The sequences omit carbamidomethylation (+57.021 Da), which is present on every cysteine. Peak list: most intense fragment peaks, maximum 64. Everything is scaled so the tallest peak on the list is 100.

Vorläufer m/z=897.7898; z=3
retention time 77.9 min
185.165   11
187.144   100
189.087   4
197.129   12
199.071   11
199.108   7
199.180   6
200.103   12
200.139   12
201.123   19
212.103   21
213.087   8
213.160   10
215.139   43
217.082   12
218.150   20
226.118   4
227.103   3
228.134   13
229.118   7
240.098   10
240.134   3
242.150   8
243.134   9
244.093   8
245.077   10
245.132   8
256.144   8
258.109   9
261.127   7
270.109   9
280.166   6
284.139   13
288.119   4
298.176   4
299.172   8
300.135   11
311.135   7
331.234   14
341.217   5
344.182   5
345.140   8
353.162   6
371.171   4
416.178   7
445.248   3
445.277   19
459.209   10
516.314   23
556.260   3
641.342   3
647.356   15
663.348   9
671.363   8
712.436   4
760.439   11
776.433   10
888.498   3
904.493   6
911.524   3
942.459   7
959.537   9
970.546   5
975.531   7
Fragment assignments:
| m/z | ion |
|---|---|
| 187.144 | a2 |
| 215.139 | b2 |
| 516.314 | y5 |
| 218.150 | y2 |
| 201.123 | y2-NH3 |
| 445.277 | y4 |
| 331.234 | y3 |
| 228.134 | NL internal |
| 284.139 | PW internal |
| 197.129 | b2-H2O |
| 200.139 | y2-H2O |
| 200.103 | QA internal |
| 217.082 | SE internal |
| 185.165 | LV-CO internal |
| 199.071 | SE-H2O internal |
| 459.209 | b4 |
| 213.160 | LV internal |
| 245.077 | ED internal |
| 240.098 | EQ-H2O internal |
| 776.433 | y7 |
| 243.134 | LE internal |
| 663.348 | y6 |
| 258.109 | EQ internal |
| 270.109 | ASE-H2O internal |
| 299.172 | ANL internal |
| 345.140 | SEQ internal |
| 242.150 | QL internal |
| 256.144 | PW-CO internal |
| 213.087 | DP internal |
| 975.531 | y9 |
| 416.178 | ASEQ internal |
| 261.127 | IM[Oxidation] internal |
| 942.459 | b8 |
| 353.162 | PWS-H2O internal |
| 904.493 | y8 |
| 344.182 | b3 |
| 189.087 | SE-CO internal |
| 371.171 | PWS internal |
| 288.119 | ASE internal |
| 712.436 | y7-CH4SO |
| 556.260 | b5 |
Putative IDs:
1. TLEDPWSIM[Oxidation]LVASEQAQLM[Oxidation]ANLAK (high, 99%)
Modified residues: oxidation on M9 and oxidation on M19
Formula: C117H191N29O39S2
Theoretical neutral mass: 2690.3295 Da
Mass error: +6.7 ppm
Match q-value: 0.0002
Precursor neutral mass: 2690.348 Da
Stretches of unproven order: T1-L2, W6-I8, M9-Q15, A23-K24

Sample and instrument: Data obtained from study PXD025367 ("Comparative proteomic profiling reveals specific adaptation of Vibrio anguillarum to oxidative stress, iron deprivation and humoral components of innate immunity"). The sample: organism: Vibrio anguillarum. The proteins had been digested by trypsin. Spectra from Q Exactive, fragmentation method HCD.